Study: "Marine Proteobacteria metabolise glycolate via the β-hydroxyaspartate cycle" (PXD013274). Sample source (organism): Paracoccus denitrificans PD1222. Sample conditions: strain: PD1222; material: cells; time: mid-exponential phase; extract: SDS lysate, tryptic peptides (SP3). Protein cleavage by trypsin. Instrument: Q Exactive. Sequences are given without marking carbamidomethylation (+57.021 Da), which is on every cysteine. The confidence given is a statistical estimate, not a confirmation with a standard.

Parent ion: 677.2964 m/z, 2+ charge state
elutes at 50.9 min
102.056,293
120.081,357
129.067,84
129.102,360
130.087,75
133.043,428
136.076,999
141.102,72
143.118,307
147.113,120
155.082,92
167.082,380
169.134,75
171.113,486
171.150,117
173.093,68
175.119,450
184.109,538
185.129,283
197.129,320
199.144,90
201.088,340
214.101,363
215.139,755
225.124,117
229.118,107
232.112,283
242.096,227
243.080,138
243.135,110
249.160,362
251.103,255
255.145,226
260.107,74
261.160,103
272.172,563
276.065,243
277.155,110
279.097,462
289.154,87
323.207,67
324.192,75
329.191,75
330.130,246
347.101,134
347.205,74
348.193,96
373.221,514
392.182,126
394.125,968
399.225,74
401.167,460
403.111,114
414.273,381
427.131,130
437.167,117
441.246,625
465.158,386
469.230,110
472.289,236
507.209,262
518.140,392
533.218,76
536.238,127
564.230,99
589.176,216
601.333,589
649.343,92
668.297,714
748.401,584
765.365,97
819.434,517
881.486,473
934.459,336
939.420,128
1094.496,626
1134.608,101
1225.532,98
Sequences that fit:
  QMCDAFEVTPR - 0.90
Chemical formula: C56H88N16O19S2
Monoisotopic mass: 1352.5853 Da
Precursor mass error: -5.2 ppm
Bond coverage: 10 of 10
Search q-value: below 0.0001
Taxon: Paracoccus denitrificans
Precursor neutral mass: 1352.578 Da
Order not fixed by the main ion series: none
Marked peaks: 175.12 is y1 | 272.17 is y2 | 373.22 is y3 | 472.29 is y4 | 601.33 is y5 | 748.40 is y6 | 819.43 is y7 | 934.46 is y8 | 1094.50 is y9 | 1225.53 is y10 | 260.11 is b2 | 255.15 is y2-NH3 | 242.10 is b2-H2O | 243.08 is b2-NH3 | 403.11 is b3-NH3 | 518.14 is b4-NH3 | 589.18 is b5-NH3 | 232.11 is a2 | 668.30 is parent-H2O^2+ | 347.10 is int. CDA | 102.06 is E immonium | 120.08 is F immonium | 133.04 is C(cam) immonium